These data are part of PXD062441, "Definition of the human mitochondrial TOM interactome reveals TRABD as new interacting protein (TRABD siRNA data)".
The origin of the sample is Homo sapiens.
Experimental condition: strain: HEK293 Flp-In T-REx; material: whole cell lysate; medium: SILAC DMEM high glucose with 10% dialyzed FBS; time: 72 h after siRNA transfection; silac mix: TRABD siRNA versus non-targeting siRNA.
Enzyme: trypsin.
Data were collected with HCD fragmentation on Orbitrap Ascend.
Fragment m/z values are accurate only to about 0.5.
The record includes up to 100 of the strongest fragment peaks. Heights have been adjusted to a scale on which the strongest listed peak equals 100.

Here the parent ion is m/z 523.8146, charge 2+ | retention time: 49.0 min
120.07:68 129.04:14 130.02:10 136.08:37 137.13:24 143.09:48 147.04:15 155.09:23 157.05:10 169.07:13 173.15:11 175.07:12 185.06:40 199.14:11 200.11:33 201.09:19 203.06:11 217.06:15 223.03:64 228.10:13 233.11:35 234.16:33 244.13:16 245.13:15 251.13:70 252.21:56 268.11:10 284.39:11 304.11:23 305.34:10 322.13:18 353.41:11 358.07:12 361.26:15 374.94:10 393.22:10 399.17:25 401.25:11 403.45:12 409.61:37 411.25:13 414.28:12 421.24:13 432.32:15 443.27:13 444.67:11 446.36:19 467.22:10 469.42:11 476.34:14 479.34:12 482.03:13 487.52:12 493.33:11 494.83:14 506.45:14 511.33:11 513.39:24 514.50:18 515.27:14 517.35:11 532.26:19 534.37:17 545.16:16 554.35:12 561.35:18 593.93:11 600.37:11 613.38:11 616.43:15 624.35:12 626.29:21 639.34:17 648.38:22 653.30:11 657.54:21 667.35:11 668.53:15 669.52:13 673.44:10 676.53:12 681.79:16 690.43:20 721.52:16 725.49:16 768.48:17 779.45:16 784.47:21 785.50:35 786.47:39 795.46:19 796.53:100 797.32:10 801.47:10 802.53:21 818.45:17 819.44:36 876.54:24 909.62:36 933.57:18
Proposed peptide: HLAVLNFPK(+8)
Chance of being right: 0.99
Precursor mass error: -1.7 ppm; Intensity explained: 33%; Cleavages seen: 8 of 8; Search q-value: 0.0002; Taxon: Homo sapiens; Neutral mass: 1045.615 Da
Ion assignments: 155.09 (y1), 252.21 (y2), 399.17 (y3), 513.39 (y4), 626.29 (y5), 725.49 (y6), 796.53 (y7), 909.62 (y8), 251.13 (b2), 322.13 (b3), 421.24 (b4), 534.37 (b5), 648.38 (b6), 795.46 (b7), 779.45 (y7-NH3), 233.11 (b2-H2O), 304.11 (b3-H2O), 223.03 (a2), 120.07 (immonium F)